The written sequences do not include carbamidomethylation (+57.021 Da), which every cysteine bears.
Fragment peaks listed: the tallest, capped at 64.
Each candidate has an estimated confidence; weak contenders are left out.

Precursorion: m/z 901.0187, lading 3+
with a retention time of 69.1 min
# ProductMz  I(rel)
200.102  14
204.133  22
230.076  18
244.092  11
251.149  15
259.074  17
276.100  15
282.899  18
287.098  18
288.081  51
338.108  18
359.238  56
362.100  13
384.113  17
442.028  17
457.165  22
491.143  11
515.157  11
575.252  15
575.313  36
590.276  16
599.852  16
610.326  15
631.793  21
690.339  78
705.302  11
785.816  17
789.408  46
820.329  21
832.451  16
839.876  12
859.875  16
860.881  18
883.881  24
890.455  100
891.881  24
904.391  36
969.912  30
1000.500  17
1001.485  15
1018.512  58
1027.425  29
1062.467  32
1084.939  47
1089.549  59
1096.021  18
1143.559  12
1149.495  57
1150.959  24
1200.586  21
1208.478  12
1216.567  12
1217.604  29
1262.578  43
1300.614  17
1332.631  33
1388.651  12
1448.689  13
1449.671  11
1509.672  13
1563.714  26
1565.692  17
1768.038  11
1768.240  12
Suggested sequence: GGN(+0.98)GDMDDMEDDSVLSGGKDDEEQGK
Certainty: good
Modifications: deamidation on N3
Elemental formula: C103H161N29O52S2
Monoisotopic mass: 2700.0287 Da
Error: +2.1 ppm
Matched intensity: 36%
Source protein: SWI/SNF related, matrix associated, actin dependent regulator of chromatin subfamily c member 2 (smarcc1a, A0A671UVZ3)
Protein positions: 398-423
Organism: Sparus aurata
Measured neutral mass: 2700.034 Da
Order not shown by the fragments: G1-N3, D5-M6, S13-V14, G17-K19, E22-Q24, G25-K26
Fragment annotation: 204.13 (y2), 230.08 (b3), 287.10 (b4), 288.08 (internal N(+0.98)GD), 362.10 (internal DMD), 384.11 (b5-H2O), 491.14 (internal DDME), 515.16 (b6-H2O), 575.25 (y11++), 590.28 (y5), 631.79 (y12++), 705.30 (y6), 820.33 (y7), 839.88 (y16++), 904.39 (y17++), 969.91 (y18++), 1027.43 (y19++), 1062.47 (y10), 1084.94 (y20++), 1149.50 (y11), 1262.58 (y12), 1448.69 (y14), 1563.71 (y15)

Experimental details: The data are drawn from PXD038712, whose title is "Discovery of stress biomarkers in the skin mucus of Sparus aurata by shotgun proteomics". Source species: Sparus aurata. Sample details: material: skin mucus; treatment: hypoxia. The proteins underwent trypsin digestion. Run on Q Exactive.